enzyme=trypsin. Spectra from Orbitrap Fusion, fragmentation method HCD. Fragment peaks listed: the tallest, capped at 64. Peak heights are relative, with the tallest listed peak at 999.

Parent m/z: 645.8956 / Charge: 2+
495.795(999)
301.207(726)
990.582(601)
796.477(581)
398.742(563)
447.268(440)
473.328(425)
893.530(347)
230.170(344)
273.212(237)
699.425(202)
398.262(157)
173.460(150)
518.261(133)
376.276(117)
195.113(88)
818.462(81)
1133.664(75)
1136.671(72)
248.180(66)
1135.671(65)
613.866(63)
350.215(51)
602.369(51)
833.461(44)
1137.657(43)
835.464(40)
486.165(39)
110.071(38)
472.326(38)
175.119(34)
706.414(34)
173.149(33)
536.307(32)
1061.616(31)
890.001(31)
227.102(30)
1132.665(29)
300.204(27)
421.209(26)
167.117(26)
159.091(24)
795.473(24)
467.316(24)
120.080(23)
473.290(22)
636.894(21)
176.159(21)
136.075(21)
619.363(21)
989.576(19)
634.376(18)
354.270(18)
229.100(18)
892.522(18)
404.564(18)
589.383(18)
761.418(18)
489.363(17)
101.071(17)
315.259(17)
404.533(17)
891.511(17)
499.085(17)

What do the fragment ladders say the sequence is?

The 2+ precursor ion, m/z 645.8956, has neutral mass 1289.777 Da.

In the y series, reading runs from the C-terminus and begins at water plus a proton (19.018):
y1 376.276: +357.258 = K(+229.16)
y2 473.328: +97.052 = P
y3 602.369: +129.041 = E
y4 699.425: +97.056 = P
y5 796.477: +97.052 = P
y6 893.530: +97.053 = P
y7 990.582: +97.052 = P
Step from the final y ion to the whole peptide (MH+): 300.20 = A with the terminal +229.16

b series (read from the N-terminus; start 1.007, a proton):
b1 301.207: +300.200 = A with the terminal +229.16
b2 398.262: +97.055 = P
b ion 818.462: +420.200 = an unread stretch
Mass difference, last b ion to MH+ minus H2O: 454.31 = maybe K(+229.16) + P; order not shown

The matched peptide reads [+229.1629]-APPPPEPK[+229.1629] and has a calculated mass of 1289.775 Da.

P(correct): 99%
Fragment assignments:
376.28,y1
473.33,y2
602.37,y3
699.43,y4
350.22,y4++
796.48,y5
398.74,y5++
893.53,y6
447.27,y6++
990.58,y7
495.80,y7++
301.21,b1
398.26,b2
818.46,b6
273.21,a1
467.32,a3
636.89,parent-H2O++
167.12,internal-PP-CO
195.11,internal-PP
227.10,internal-PE
421.21,internal-PPPE
518.26,internal-PPPPE
230.17,intact tag